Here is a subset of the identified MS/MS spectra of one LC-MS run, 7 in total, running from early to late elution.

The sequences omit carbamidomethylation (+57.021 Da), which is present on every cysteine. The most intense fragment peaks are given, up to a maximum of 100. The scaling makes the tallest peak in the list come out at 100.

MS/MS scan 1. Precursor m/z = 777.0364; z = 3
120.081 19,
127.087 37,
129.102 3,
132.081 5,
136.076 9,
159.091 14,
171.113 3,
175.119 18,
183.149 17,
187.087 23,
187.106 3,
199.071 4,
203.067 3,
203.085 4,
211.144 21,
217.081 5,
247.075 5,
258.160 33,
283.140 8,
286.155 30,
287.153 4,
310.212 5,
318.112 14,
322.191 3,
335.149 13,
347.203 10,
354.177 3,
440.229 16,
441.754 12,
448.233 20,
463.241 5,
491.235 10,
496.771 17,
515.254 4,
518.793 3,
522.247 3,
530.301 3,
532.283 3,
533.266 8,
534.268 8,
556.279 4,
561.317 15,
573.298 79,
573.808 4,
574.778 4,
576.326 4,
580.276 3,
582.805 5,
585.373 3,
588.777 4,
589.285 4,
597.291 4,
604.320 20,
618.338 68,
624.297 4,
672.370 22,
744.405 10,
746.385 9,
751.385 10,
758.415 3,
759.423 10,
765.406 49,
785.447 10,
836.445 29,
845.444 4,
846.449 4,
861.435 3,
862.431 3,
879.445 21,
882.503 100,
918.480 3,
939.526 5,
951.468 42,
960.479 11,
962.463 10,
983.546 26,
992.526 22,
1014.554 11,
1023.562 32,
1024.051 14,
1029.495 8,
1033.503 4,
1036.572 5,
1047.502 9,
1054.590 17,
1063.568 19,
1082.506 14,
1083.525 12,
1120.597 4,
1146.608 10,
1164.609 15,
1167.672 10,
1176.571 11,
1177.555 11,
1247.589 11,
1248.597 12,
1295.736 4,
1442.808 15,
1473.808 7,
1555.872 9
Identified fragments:
m/z 175.119: y1 +R
m/z 335.149: y2 +C
m/z 448.233: y3 +L
m/z 561.317: y4 +L
m/z 618.338: y5 +G
m/z 765.406: y6 +F
m/z 836.445: y7 +A
m/z 951.468: y8 +D
m/z 1082.506: y9 +M
m/z 534.268: b4
m/z 744.405: b6 +PI
m/z 845.444: b7 +T
m/z 960.479: b8 +D
m/z 1047.502: b9 +S
m/z 588.777: b10 2+ +E
m/z 1247.589: b11 +A
m/z 624.297: b11 2+
m/z 1029.495: b9-H2O
m/z 515.254: b9-H2O 2+
m/z 187.106: a2
m/z 318.112: int(AMD)
m/z 530.301: int(YRPI)
m/z 120.081: Imm-F
m/z 136.076: Imm-Y
m/z 589.285: b10 2+ iso1
m/z 846.449: b7 iso1
m/z 1083.525: y9 iso1
m/z 1248.597: b11 iso1
Sequence: VDYRPITDSEAMDAFGLLCR (near certain)
Molecular formula: C100H157N27O33S2; Mass error: -0.2 ppm; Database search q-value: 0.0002; Taxon: Mycobacterium tuberculosis; Residues whose order the peaks leave open: V1-R4, P5-I6
Probable co-eluting peptide: VWPGQAHLFQLATPLVPEATR (3+), giving b2 286.155, y3 347.203, b4 440.229, y5 573.298, y6 672.370, y7 785.447, y8 882.503, y9 983.546, y10 1054.590, y11 1167.672, y12 1295.736, y13 1442.808, y14 1555.872

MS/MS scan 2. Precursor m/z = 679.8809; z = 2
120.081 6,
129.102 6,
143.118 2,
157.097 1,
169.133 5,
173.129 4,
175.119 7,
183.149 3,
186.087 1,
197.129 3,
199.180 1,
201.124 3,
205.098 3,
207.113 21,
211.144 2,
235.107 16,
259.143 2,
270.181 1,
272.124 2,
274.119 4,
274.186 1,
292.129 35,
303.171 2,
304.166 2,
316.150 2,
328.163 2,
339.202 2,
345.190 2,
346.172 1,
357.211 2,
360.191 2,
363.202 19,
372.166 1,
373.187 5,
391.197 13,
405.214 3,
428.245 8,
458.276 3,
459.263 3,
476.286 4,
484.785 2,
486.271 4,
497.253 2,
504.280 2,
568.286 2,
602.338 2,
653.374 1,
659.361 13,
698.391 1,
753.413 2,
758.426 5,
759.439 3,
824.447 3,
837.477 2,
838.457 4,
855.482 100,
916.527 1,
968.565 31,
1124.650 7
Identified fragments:
m/z 175.119: y1 +R
m/z 602.338: y5
m/z 659.361: y6 +G
m/z 758.426: y7 +V
m/z 855.482: y8 +P
m/z 428.245: y8 2+
m/z 968.565: y9 +L
m/z 484.785: y9 2+
m/z 1124.650: y11 +GV
m/z 235.107: b2 +SF
m/z 292.129: b3 +G
m/z 391.197: b4 +V
m/z 504.280: b5 +L
m/z 838.457: y8-NH3
m/z 274.119: b3-H2O
m/z 373.187: b4-H2O
m/z 486.271: b5-H2O
m/z 207.113: a2
m/z 363.202: a4
m/z 476.286: a5
m/z 129.102: int(GV-CO)
m/z 157.097: int(GV)
m/z 169.133: int(PV-CO)
m/z 183.149: int(LP-CO)
m/z 197.129: int(PV)
m/z 205.098: int(FG)
m/z 211.144: int(LP)
m/z 270.181: int(GVL)
m/z 304.166: int(FGV)
m/z 372.166: int(GGWA)
m/z 497.253: int(PVGGW)
m/z 568.286: int(PVGGWA)
m/z 120.081: Imm-F
m/z 759.439: y7 iso1
Sequence: SFGVLPVGGWALR (near certain)
Molecular formula: C65H99N17O15; Mass error: -2.5 ppm; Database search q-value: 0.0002; Residues whose order the peaks leave open: S1-F2, G9-L12

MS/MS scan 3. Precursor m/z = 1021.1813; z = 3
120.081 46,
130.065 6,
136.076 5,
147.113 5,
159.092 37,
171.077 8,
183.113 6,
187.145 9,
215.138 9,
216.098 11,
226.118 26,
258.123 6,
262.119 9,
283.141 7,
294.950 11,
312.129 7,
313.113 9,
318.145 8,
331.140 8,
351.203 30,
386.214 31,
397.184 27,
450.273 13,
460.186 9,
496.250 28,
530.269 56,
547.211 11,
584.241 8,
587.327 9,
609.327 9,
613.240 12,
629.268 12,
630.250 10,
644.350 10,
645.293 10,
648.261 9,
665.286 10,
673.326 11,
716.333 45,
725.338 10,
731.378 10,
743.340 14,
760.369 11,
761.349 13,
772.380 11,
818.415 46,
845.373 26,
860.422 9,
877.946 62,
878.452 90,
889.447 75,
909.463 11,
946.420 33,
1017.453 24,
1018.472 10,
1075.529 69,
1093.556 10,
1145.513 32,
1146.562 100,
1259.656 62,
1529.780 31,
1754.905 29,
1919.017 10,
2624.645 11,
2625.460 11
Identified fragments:
m/z 147.113: y1 +K
m/z 351.203: y3 +GF
m/z 450.273: y4 +V
m/z 587.327: y5 +H
m/z 644.350: y6 +G
m/z 731.378: y7 +S
m/z 818.415: y8 +S
m/z 889.447: y9 +A
m/z 1075.529: y10 +W
m/z 1146.562: y11 +A
m/z 1259.656: y12 +I
m/z 1529.780: y15 +GNV
m/z 1754.905: y17 +PQ
m/z 877.946: y17 2+
m/z 909.463: y26 3+
m/z 665.286: b6
m/z 171.077: b2-H2O
m/z 318.145: b3-H2O
m/z 547.211: b5-NH3
m/z 648.261: b6-NH3
m/z 760.369: b7-H2O
m/z 761.349: b7-NH3
m/z 860.422: b8-NH3
m/z 187.145: int(TI-CO)
m/z 215.138: int(TI)
m/z 216.098: int(NT)
m/z 226.118: int(PQ)
m/z 258.123: int(AW)
m/z 262.119: int(FN)
m/z 283.141: int(PQG)
m/z 397.184: int(PQGN)
m/z 496.250: int(PQGNV)
m/z 609.327: int(PQGNVI)
m/z 120.081: Imm-F
m/z 159.092: Imm-W
m/z 878.452: y17 2+ iso1
Sequence: STFNNTIVTITDPQGNVIAWASSGHVGFK (near certain)
Molecular formula: C137H209N37O43; Mass error: -2.8 ppm; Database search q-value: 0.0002; Taxon: Mycobacterium tuberculosis; Residues whose order the peaks leave open: S1-F3, N4-T6, I7-D12, P13-Q14, G15-V17, G27-F28

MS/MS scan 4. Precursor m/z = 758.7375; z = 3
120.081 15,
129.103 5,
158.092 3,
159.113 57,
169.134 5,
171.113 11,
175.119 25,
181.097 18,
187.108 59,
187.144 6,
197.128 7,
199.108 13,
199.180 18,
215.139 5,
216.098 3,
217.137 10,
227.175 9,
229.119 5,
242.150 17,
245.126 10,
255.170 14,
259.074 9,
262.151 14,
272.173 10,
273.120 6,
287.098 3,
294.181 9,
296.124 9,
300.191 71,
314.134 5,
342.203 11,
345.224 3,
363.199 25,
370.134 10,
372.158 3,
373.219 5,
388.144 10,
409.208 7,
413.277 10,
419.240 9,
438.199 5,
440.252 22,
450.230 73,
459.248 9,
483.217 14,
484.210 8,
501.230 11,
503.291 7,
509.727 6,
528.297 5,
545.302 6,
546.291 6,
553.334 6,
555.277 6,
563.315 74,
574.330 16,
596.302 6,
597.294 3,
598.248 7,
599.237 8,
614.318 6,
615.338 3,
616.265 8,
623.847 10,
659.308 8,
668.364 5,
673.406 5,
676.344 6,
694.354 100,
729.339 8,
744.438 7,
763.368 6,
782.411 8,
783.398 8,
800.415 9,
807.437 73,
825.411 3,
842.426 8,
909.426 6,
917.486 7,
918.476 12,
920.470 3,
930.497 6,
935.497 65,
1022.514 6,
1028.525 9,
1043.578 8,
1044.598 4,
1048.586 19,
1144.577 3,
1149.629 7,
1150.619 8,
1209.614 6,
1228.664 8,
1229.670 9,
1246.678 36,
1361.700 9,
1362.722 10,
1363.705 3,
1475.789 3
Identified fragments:
m/z 175.119: y1 +R
m/z 262.151: y2 +S
m/z 363.199: y3 +T
m/z 450.230: y4 +S
m/z 563.315: y5 +L
m/z 694.354: y6 +M
m/z 807.437: y7 +L
m/z 935.497: y8 +Q
m/z 1048.586: y9 +L
m/z 1149.629: y10 +T
m/z 1246.678: y11 +P
m/z 623.847: y11 2+
m/z 1361.700: y12 +D
m/z 187.108: b2 +SV
m/z 300.191: b3 +I
m/z 413.277: b4 +I
m/z 528.297: b5 +D
m/z 800.415: b8 +GNT
m/z 1028.525: b10 +LD
m/z 158.092: y1-NH3
m/z 245.126: y2-NH3
m/z 545.302: y5-H2O
m/z 546.291: y5-NH3
m/z 676.344: y6-H2O
m/z 917.486: y8-H2O
m/z 918.476: y8-NH3
m/z 459.248: y8-H2O 2+
m/z 1228.664: y11-H2O
m/z 782.411: b8-H2O
m/z 159.113: a2
m/z 171.113: int(PT-CO)
m/z 181.097: int(PT-H2O)
m/z 187.144: int(TL-CO)
m/z 197.128: int(TL-H2O)
m/z 199.108: int(PT)
m/z 199.180: int(II-CO)
m/z 215.139: int(TL)
m/z 216.098: int(NT)
m/z 227.175: int(II)
m/z 229.119: int(ID)
m/z 242.150: int(LQ)
m/z 273.120: int(GNT)
m/z 287.098: int(DGN)
m/z 296.124: int(DPT-H2O)
m/z 314.134: int(DPT)
m/z 342.203: int(IID)
m/z 388.144: int(DGNT)
m/z 440.252: int(PTLQ)
m/z 553.334: int(PTLQL)
m/z 1150.619: y10 iso1
m/z 1229.670: y11-H2O iso1
m/z 1362.722: y12 iso1
m/z 1363.705: y12 iso2
Sequence: SVIIDGNTLDPTLQLMLSTSR (near certain)
Molecular formula: C97H168N26O34S; Mass error: -1.3 ppm; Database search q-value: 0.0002; Taxon: Mycobacterium tuberculosis; Residues whose order the peaks leave open: S1-V2, G6-T8

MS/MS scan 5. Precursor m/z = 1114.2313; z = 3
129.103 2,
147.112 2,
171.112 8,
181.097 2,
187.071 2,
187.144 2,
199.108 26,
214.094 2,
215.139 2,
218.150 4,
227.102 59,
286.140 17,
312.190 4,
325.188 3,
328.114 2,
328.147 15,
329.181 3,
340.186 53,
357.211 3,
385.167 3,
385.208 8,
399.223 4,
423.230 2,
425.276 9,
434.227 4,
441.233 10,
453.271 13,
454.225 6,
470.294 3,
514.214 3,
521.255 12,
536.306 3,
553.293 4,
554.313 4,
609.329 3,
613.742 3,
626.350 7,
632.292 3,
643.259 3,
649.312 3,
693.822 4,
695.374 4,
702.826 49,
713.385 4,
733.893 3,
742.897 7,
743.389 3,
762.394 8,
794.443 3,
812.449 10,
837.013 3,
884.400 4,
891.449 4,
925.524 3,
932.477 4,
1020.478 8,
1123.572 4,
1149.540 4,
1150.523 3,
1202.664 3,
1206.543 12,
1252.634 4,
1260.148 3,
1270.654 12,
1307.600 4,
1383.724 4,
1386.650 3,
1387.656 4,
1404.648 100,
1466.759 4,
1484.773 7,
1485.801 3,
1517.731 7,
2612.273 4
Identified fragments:
m/z 147.112: y1 +K
m/z 218.150: y2 +A
m/z 434.227: y4 +SE
m/z 521.255: y5 +S
m/z 649.312: y6 +Q
m/z 762.394: y7 +L
m/z 891.449: y8 +E
m/z 1020.478: y9 +E
m/z 1149.540: y10 +E
m/z 1206.543: y11 +G
m/z 1307.600: y12 +T
m/z 1404.648: y13 +P
m/z 702.826: y13 2+
m/z 1517.731: y14 +I
m/z 286.140: b3 +VGE
m/z 385.208: b4 +V
m/z 626.350: b6 +LQ
m/z 713.385: b7 +S
m/z 812.449: b8 +V
m/z 925.524: b9 +L
m/z 1270.654: b12 +DTE
m/z 1383.724: b13 +I
m/z 1484.773: b14 +T
m/z 329.181: y3-H2O
m/z 632.292: y6-NH3
m/z 1386.650: y13-H2O
m/z 693.822: y13-H2O 2+
m/z 609.329: b6-NH3
m/z 695.374: b7-H2O
m/z 794.443: b8-H2O
m/z 1252.634: b12-H2O
m/z 1466.759: b14-H2O
m/z 129.103: a2
m/z 357.211: a4
m/z 171.112: int(TP-CO)
m/z 181.097: int(TP-H2O)
m/z 187.071: int(GE)
m/z 187.144: int(IT-CO)
m/z 199.108: int(TP)
m/z 215.139: int(IT)
m/z 227.102: int(PE)
m/z 312.190: int(ITP)
m/z 328.147: int(TPE)
m/z 340.186: int(PEL)
m/z 385.167: int(PTGE)
m/z 399.223: int(GEVL)
m/z 425.276: int(LIPT)
m/z 441.233: int(EITP)
m/z 453.271: int(PELI)
m/z 514.214: int(PTGEE)
m/z 643.259: int(PTGEEE)
m/z 1387.656: y13-H2O iso1
m/z 1485.801: b14 iso1
Sequence: VGEVLQSVLDTEITPELIPTGEEELQSSEAK (near certain)
Molecular formula: C144H238N34O56; Mass error: -3.0 ppm; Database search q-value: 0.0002; Taxon: Mycobacterium tuberculosis; Residues whose order the peaks leave open: V1-E3, L5-Q6, D10-E12, P15-L17, S28-E29

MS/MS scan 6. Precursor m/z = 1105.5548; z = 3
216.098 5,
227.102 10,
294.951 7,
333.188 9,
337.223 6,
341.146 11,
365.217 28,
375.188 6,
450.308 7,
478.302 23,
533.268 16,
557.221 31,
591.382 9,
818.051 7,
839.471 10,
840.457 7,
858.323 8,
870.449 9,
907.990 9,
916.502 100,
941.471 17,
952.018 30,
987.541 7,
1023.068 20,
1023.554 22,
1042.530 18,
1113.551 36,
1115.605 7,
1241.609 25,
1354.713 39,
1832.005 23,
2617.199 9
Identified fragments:
m/z 333.188: y3 +SAR
m/z 533.268: y5 +AE
m/z 870.449: y8 +SHL
m/z 941.471: y9 +A
m/z 1042.530: y10 +T
m/z 1113.551: y11 +A
m/z 1241.609: y12 +Q
m/z 1354.713: y13 +L
m/z 839.471: y16 2+ +PLI
m/z 1832.005: y18 +PG
m/z 916.502: y18 2+
m/z 952.018: y19 2+ +A
m/z 987.541: y20 2+ +A
m/z 1023.068: y21 2+ +A
m/z 907.990: y18-NH3 2+
m/z 216.098: int(NT)
m/z 227.102: int(PE)
m/z 341.146: int(PEN)
m/z 365.217: int(PGPL)
m/z 478.302: int(PGPLI)
m/z 557.221: int(PENTD)
m/z 591.382: int(PGPLIL)
m/z 1023.554: y21 2+ iso1
Sequence: IDPENTDWDALAAAPGPLILQATASHLAESAR (very likely)
Molecular formula: C145H228N40O49; Mass error: -4.6 ppm; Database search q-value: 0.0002; Residues whose order the peaks leave open: I1-L11, P15-G16, P17-I19, S25-L27, A28-E29, S30-R32

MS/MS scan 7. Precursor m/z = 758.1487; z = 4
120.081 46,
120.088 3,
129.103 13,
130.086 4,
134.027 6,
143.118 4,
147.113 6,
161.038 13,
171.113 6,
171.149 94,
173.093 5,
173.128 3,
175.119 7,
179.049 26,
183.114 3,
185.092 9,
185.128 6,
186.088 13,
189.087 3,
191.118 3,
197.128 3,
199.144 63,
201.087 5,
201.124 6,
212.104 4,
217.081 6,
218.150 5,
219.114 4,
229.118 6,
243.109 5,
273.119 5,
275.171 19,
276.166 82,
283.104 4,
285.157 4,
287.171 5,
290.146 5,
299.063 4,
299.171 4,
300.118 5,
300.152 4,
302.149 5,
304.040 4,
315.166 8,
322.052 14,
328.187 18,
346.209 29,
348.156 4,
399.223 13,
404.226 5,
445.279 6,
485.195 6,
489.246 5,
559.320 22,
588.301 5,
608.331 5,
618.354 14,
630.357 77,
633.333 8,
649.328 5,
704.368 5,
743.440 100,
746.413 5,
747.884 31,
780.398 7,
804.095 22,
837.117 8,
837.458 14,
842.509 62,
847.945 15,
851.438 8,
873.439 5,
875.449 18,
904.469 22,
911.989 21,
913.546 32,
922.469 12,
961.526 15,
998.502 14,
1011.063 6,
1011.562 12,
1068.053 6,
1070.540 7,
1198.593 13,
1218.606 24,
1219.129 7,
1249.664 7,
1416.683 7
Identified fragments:
m/z 147.113: y1 +K
m/z 218.150: y2 +A
m/z 275.171: y3 +G
m/z 346.209: y4 +A
m/z 445.279: y5 +V
m/z 559.320: y6 +N
m/z 630.357: y7 +A
m/z 743.440: y8 +L
m/z 842.509: y9 +V
m/z 913.546: y10 +A
m/z 199.144: b2 +VV
m/z 328.187: b3 +E
m/z 399.223: b4 +A
m/z 922.469: b9
m/z 1249.664: b12 +VVE
m/z 129.103: y1-H2O
m/z 130.086: y1-NH3
m/z 201.124: y2-NH3
m/z 904.469: b9-H2O
m/z 171.149: a2
m/z 143.118: int(AV-CO)
m/z 171.113: int(AV)
m/z 173.093: int(AT)
m/z 185.128: int(LA)
m/z 186.088: int(GQ)
m/z 189.087: int(TD-CO)
m/z 191.118: int(AF-CO)
m/z 201.087: int(EA)
m/z 217.081: int(TD)
m/z 219.114: int(AF)
m/z 229.118: int(VE)
m/z 285.157: int(ANV)
m/z 290.146: int(AFA)
m/z 299.171: int(QAV)
m/z 300.152: int(VEA)
m/z 348.156: int(EAF)
m/z 633.333: int(PAHVVE)
m/z 120.081: Imm-F
Sequence: VVEAFAPAHVVEFFATTDGQAVLANVAGAK (near certain)
Molecular formula: C139H213N35O41; Mass error: -0.0 ppm; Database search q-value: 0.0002; Residues whose order the peaks leave open: F5-H9, V10-E12, F13-Q20

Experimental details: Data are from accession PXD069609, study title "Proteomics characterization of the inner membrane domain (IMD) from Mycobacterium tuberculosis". Derived from Mycobacterium tuberculosis TBR27. Sample conditions: material: inner membrane domain fraction; medium: Middlebrook 7H9 with OADC. Protein digestion was performed with trypsin. These spectra were measured on Q Exactive.